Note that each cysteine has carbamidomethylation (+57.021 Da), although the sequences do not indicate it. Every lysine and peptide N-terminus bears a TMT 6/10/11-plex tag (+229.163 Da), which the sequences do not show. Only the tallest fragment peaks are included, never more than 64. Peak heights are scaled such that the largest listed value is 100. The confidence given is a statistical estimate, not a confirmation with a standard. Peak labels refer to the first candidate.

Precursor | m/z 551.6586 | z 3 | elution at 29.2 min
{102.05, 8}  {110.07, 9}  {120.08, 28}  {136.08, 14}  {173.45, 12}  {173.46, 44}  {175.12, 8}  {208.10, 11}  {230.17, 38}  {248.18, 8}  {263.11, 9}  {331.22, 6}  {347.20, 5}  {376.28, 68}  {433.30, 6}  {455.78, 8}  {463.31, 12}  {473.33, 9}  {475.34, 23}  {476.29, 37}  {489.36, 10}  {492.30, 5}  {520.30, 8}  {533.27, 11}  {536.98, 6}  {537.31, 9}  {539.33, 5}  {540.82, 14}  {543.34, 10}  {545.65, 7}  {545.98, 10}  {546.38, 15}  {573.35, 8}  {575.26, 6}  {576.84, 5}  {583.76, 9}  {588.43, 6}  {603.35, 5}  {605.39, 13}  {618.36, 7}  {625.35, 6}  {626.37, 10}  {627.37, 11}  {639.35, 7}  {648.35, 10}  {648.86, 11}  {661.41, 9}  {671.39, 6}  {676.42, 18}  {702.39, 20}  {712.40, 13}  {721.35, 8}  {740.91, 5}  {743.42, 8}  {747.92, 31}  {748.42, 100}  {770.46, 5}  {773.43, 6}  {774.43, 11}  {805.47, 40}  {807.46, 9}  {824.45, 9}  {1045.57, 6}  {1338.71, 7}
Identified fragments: no assignments
First choice: none found
Measured neutral mass: 1651.954 Da

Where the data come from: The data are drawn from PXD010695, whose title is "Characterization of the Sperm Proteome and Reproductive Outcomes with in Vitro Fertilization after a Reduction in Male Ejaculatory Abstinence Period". The sample derives from Homo sapiens. Recorded for this sample: material: sperm from semen; clinical group: normal. Proteolysis: trypsin. The measurements used Orbitrap Fusion as the mass spectrometer and HCD for fragmentation.